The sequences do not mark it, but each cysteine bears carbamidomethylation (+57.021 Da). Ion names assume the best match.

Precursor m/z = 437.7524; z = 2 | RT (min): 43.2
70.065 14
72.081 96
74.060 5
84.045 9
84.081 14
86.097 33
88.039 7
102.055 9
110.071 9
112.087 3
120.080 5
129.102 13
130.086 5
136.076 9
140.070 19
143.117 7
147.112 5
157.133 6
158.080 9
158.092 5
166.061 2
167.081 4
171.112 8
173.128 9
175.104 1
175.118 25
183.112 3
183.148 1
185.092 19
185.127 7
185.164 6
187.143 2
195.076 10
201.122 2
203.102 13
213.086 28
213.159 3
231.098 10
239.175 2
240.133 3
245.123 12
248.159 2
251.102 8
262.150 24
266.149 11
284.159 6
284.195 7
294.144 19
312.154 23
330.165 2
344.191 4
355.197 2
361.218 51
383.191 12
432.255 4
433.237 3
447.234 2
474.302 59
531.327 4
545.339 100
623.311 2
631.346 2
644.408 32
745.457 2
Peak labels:
175.118: y1 +R
262.150: y2 +S
361.218: y3 +V
474.302: y4 +L
545.339: y5 +A
644.408: y6 +V
745.457: y7 +T
231.098: b2 +ET
330.165: b3 +V
158.092: y1-NH3
245.123: y2-NH3
344.191: y3-NH3
213.086: b2-H2O
312.154: b3-H2O
383.191: b4-H2O
102.055: a1
203.102: a2
143.117: int(VA-CO)
157.133: int(AL-CO)
171.112: int(VA)
173.128: int(TV-CO)
183.112: int(TV-H2O)
185.127: int(AL)
185.164: int(LV-CO)
201.122: int(TV)
213.159: int(LV)
284.195: int(VAL)
72.081: immonium V
74.060: immonium T
84.045: immonium E-H2O
86.097: immonium L/I
112.087: immonium R-NH3
Possible identities:
1. ETVALVSR	0.99
PTMs: none; Monoisotopic mass: 873.4920 Da; Mass error: -2.0 ppm; Intensity explained: 74%; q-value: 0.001; Order not shown by the fragments: none

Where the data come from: The sample was taken from Mytilus edulis. Sample conditions: material: digestive gland mitochondria; extract: phosphoprotein enrichment; treatment: normoxic control. The proteins underwent trypsin digestion. Acquisition was done on Q Exactive.